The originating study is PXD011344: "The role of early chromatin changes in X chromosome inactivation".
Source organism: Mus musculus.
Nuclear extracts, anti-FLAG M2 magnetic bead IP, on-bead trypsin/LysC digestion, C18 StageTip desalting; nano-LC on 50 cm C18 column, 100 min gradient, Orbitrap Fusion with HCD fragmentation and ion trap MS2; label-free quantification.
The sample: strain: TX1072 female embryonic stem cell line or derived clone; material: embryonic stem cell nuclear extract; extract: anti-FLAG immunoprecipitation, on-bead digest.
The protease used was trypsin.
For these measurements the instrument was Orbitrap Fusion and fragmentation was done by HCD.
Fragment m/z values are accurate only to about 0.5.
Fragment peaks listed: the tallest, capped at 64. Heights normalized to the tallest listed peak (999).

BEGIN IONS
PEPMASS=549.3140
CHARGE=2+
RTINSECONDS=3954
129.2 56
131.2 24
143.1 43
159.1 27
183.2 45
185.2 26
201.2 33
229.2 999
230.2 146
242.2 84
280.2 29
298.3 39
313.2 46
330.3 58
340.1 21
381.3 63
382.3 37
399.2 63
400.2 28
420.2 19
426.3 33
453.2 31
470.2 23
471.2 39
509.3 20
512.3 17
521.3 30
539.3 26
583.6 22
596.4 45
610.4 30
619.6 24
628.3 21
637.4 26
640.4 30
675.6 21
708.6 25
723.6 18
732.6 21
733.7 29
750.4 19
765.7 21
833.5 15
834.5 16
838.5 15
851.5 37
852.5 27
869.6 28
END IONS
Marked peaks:
- 229.2: y2
- 330.3: y3
- 242.2: b2
- 313.2: b3
- 400.2: b4
- 471.2: b5
- 869.6: b9
- 512.3: y5-H2O
- 838.5: y9-H2O
- 453.2: b5-H2O
- 637.4: b7-H2O
- 750.4: b8-H2O
- 851.5: b9-H2O
Sequence: LQASAPSLTPI - 0.99
Modified residues: none | Chemical formula: C49H84N12O16 | Mass error: +0.6 ppm | Matched intensity: 55% | Backbone bonds with an ion: 6 of 10 | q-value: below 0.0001 | Protein: Gap junction beta-3 protein (Gjb3, P28231) | Protein positions: 260-270 | Taxon: Mus musculus | Residues whose order the peaks leave open: L1-Q2, P6-L8, P10-I11